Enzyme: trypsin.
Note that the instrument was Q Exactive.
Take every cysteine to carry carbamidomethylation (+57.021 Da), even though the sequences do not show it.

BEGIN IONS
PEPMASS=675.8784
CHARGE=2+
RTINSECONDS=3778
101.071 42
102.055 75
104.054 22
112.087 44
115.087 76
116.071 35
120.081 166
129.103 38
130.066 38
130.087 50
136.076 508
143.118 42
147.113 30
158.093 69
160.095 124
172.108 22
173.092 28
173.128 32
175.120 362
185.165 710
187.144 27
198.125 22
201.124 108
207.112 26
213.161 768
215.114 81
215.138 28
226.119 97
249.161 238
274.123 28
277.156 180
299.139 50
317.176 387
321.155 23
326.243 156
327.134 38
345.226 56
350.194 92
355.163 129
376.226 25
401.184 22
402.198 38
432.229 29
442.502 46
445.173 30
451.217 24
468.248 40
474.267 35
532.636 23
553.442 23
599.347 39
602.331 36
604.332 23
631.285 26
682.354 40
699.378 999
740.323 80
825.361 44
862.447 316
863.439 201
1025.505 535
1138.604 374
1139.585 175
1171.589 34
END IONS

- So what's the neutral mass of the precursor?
  Evaluating 2 × (m/z − 1.00728) gives 1349.742 Da.

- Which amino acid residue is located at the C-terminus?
  Arginine (R)

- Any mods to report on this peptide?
  Nope.

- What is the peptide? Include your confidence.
  * LVLYYPQEIGR - very strong

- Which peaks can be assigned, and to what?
  101.07 [immonium Q]; 102.06 [immonium E]; 112.09 [immonium R-NH3]; 136.08 [immonium Y]; 158.09 [y1-NH3]; 175.12 [y1]; 185.17 [a2]; 198.13 [internal PQ-CO]; 213.16 [b2]; 215.11 [y2-NH3]; 226.12 [internal PQ]; 249.16 [internal LY-CO]; 277.16 [internal LY]; 299.14 [internal YY-CO]; 326.24 [b3]; 327.13 [internal YY]; 345.23 [y3]; 350.19 [y6++]; 355.16 [internal PQE]; 376.23 [internal VLY]; 468.25 [internal PQEI]; 474.27 [y4]; 602.33 [y5]; 682.35 [y6-NH3]; 699.38 [y6]; 862.45 [y7]; 1025.51 [y8]; 1138.60 [y9]